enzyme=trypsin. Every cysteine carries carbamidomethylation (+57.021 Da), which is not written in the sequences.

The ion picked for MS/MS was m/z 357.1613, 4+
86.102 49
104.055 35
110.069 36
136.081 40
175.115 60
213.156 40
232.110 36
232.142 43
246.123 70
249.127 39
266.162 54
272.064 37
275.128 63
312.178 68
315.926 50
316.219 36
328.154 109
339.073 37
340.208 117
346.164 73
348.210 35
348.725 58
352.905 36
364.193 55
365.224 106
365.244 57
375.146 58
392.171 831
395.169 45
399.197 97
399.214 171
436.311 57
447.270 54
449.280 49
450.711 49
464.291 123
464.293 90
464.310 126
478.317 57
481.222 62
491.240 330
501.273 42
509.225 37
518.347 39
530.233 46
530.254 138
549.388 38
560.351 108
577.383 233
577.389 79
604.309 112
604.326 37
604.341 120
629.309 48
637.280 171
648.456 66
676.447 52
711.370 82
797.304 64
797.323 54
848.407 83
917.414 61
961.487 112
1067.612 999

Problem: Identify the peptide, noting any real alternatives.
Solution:
  HHAYQCVMSHR - very high

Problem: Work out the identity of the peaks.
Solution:
104.055  immonium M
110.069  immonium H
175.115  y_1
275.128  b_2
312.178  y_2
328.154  b_3-H2O
346.164  b_3
352.905  prec-NH3++++
395.169  y_6++
399.214  y_3
450.711  y_7-NH3++
509.225  b_4
530.254  y_4
629.309  y_5
637.280  b_5
797.323  b_6
917.414  y_7

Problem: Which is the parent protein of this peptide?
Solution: Enolase (eno, P48285, Helicobacter pylori), residues 357 to 367.

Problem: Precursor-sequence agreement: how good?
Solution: m/z calculated: 357.1620. Resulting error: -2.0 ppm.

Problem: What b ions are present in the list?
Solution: b2, b3, b4, b5 and b6.